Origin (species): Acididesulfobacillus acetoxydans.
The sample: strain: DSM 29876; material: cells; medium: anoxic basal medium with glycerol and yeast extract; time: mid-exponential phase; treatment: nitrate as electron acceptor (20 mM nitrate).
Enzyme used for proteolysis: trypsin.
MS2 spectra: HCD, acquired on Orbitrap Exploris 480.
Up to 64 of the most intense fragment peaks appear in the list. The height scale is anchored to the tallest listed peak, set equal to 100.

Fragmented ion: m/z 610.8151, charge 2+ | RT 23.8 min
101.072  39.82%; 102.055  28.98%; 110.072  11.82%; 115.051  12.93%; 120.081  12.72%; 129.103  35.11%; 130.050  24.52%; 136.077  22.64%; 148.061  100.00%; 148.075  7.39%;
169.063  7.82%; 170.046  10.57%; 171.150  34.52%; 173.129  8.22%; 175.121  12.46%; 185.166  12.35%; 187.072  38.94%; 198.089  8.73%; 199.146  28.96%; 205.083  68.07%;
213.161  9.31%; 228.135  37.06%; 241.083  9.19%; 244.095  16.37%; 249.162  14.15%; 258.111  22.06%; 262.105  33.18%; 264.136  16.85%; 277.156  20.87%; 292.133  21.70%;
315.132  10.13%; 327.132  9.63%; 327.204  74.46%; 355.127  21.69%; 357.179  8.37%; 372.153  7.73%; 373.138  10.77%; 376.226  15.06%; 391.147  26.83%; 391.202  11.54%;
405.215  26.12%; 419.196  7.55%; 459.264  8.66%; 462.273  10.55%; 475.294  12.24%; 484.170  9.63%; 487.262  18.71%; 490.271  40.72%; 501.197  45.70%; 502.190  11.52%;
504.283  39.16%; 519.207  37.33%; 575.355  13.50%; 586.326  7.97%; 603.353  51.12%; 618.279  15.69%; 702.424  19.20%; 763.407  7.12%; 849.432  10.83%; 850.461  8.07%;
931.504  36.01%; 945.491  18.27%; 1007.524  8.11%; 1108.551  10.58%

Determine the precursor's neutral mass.
Evaluating 2 × (m/z − 1.00728) gives 1219.616 Da.

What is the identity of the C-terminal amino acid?
Glutamate, E.

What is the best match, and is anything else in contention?
VVQYLVQEGGE [99%]

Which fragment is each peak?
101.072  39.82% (immonium Q); 102.055  28.98% (immonium E); 110.072  11.82% (none); 115.051  12.93% (internal GG); 120.081  12.72% (none); 129.103  35.11% (none); 130.050  24.52% (y1-H2O); 136.077  22.64% (immonium Y); 148.061  100.00% (y1); 148.075  7.39% (none);
169.063  7.82% (none); 170.046  10.57% (none); 171.150  34.52% (a2); 173.129  8.22% (none); 175.121  12.46% (none); 185.166  12.35% (internal LV-CO); 187.072  38.94% (y2-H2O); 198.089  8.73% (none); 199.146  28.96% (b2); 205.083  68.07% (y2);
213.161  9.31% (internal LV); 228.135  37.06% (internal VQ); 241.083  9.19% (none); 244.095  16.37% (y3-H2O); 249.162  14.15% (internal YL-CO); 258.111  22.06% (internal QE); 262.105  33.18% (y3); 264.136  16.85% (internal QY-CO); 277.156  20.87% (internal YL); 292.133  21.70% (internal QY);
315.132  10.13% (internal QEG); 327.132  9.63% (none); 327.204  74.46% (b3); 355.127  21.69% (none); 357.179  8.37% (internal VQE); 372.153  7.73% (internal QEGG); 373.138  10.77% (y4-H2O); 376.226  15.06% (internal YLV); 391.147  26.83% (y4); 391.202  11.54% (internal VQY);
405.215  26.12% (internal QYL); 419.196  7.55% (none); 459.264  8.66% (none); 462.273  10.55% (a4); 475.294  12.24% (none); 484.170  9.63% (none); 487.262  18.71% (none); 490.271  40.72% (b4); 501.197  45.70% (y5-H2O); 502.190  11.52% (none);
504.283  39.16% (internal VQYL); 519.207  37.33% (y5); 575.355  13.50% (a5); 586.326  7.97% (b5-NH3); 603.353  51.12% (b5); 618.279  15.69% (y6); 702.424  19.20% (b6); 763.407  7.12% (none); 849.432  10.83% (none); 850.461  8.07% (none);
931.504  36.01% (none); 945.491  18.27% (none); 1007.524  8.11% (none); 1108.551  10.58% (none)

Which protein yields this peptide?
CO dehydrogenase flavoprotein C-terminal domain (DEACI_1595, A0A8S0WFD6), residues 275 to 285.

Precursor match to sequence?
The calculated m/z comes out at 610.8115, for an error of +5.9 ppm.